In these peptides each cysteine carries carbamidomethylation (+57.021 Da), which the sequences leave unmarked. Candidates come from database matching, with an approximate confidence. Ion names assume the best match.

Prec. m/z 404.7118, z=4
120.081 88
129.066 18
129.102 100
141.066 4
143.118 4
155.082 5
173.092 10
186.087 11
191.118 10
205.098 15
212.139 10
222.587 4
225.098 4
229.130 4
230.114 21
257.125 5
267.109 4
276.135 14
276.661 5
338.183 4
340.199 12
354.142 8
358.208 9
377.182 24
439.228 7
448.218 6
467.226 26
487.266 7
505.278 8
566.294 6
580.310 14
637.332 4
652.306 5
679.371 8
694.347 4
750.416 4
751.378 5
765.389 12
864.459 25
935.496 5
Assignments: nothing assigned
Assignment: no peptide assigned

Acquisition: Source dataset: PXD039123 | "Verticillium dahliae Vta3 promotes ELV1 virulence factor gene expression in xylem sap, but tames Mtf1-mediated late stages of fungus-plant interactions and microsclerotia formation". The sample was sourced from Verticillium dahliae JR2. Sample details: strain: JR2; material: mycelium; medium: potato dextrose medium; time: 5 days growth; extract: GFP-Trap pull-down eluate. Enzymatic digestion was performed using trypsin. Which instrument? Q Exactive HF. Multiply charged fragments may be listed at their singly charged m/z, since the data were charge-deconvoluted.